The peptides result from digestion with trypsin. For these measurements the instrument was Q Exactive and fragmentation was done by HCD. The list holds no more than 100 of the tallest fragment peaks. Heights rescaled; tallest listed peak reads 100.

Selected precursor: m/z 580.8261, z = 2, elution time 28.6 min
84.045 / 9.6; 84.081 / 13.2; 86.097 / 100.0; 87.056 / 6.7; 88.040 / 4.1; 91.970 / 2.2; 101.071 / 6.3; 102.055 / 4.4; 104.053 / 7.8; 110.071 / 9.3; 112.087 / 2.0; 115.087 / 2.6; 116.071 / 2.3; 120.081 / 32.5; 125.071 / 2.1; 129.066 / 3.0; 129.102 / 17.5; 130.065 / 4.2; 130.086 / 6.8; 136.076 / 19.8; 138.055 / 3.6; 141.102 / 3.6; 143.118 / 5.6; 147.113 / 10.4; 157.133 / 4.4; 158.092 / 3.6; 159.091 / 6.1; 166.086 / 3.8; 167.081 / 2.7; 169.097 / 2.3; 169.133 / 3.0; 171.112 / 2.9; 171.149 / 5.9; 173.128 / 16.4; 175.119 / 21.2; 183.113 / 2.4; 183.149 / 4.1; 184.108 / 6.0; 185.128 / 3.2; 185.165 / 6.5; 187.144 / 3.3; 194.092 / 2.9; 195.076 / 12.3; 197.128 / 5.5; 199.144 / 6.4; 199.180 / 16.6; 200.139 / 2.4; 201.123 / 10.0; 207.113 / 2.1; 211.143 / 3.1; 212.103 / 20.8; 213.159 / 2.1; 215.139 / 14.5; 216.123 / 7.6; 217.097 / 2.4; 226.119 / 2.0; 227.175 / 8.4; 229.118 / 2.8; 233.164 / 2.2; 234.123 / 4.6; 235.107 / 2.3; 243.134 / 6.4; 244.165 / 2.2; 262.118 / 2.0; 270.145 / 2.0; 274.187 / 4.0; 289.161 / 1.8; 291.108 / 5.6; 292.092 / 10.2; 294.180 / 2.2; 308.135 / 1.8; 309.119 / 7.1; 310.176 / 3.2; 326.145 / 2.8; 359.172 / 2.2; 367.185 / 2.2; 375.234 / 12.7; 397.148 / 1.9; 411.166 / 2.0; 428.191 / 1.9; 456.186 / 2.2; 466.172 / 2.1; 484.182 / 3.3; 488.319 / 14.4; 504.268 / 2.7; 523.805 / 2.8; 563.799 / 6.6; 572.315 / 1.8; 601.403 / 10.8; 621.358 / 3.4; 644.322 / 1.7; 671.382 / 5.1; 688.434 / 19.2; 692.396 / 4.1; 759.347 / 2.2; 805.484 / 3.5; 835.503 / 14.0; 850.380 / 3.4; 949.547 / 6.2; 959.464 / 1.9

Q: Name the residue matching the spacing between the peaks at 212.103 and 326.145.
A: Measured gap 114.042 versus residue mass 114.043: a match to asparagine (N).

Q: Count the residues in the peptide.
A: Length: 10 residues.

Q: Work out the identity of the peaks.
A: [(86.097, "immonium L/I"), (120.081, "immonium F"), (175.119, "y1"), (212.103, "b2"), (688.434, "y6"), (199.180, "int. LL-CO"), (173.128, "int. SL-CO"), (215.139, "int. LT"), (488.319, "y4"), (835.503, "y7"), (375.234, "y3"), (195.076, "b2-NH3"), (601.403, "y5"), (201.123, "int. SL"), (227.175, "int. LL"), (309.119, "b3-NH3"), (87.056, "a1"), (949.547, "y8"), (184.108, "a2"), (197.128, "int. LT-H2O"), (234.123, "int. NF-CO"), (274.187, "y2"), (158.092, "y1-NH3"), (187.144, "int. LT-CO"), (194.092, "b2-H2O"), (523.805, "y9++"), (326.145, "b3"), (217.097, "int. FS-H2O"), (183.113, "int. SL-H2O"), (235.107, "int. FS"), (456.186, "b4-NH3"), (359.172, "int. PNF"), (207.113, "int. FS-CO"), (262.118, "int. NF"), (112.087, "immonium R-NH3"), (308.135, "b3-H2O"), (572.315, "precursor-NH3++")]

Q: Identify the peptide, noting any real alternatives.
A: {"NPNFSLLTVR": "99%"}

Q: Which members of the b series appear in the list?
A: b2 and b3.

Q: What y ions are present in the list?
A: y1, y2, y3, y4, y5, y6, y7, y8 and y9.

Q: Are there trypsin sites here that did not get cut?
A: None present.